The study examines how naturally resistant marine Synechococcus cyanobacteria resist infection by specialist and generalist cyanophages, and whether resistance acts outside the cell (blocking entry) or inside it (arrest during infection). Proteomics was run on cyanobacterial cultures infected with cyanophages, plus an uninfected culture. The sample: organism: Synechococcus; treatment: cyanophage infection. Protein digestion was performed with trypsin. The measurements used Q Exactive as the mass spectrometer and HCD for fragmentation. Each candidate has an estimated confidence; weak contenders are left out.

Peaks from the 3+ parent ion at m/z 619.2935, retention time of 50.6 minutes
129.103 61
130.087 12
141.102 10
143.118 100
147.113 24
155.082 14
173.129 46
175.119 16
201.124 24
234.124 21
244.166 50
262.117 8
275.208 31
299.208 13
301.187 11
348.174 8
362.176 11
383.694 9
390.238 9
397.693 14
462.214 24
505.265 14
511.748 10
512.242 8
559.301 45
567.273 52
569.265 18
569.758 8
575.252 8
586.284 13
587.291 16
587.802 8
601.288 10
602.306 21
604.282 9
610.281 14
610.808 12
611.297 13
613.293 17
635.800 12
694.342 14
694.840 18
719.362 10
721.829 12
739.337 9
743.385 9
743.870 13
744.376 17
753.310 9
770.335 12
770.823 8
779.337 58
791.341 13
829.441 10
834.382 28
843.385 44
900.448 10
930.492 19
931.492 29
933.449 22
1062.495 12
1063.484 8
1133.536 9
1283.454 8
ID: [Carbamidomethyl]-IKDGDHAEVDVDDDKK (low, 45%) or IK[Carbamidomethyl]DGDHAEVDVDDDKK (very low, 25%)
These differ only in where the modification sits.
Precursor neutral mass: 1854.859 Da
Marked peaks (first sequence): 143.12 a(1), 129.10 y(1)-H2O, 779.34 y(14)++, 567.27 y(10)++, 843.39 y(15)++, 275.21 y(2), 834.38 y(7), 462.21 b(8)++, 147.11 y(1), 933.45 y(8), 569.27 b(10)++, 613.29 precursor-H2O+++, 505.27 y(4), 610.28 b(11)-NH3++, 397.69 b(7)++, 299.21 b(2), 791.34 b(14)++, 586.28 b(5), 721.83 y(13)++, 770.34 y(14)-H2O++, 130.09 y(1)-NH3, 1062.50 y(9), 635.80 y(11)++, 362.18 b(6)++, 141.10 b(2)-H2O++, 719.36 y(6), 511.75 b(9)++, 1133.54 y(10), 390.24 y(3), 770.82 y(14)-NH3++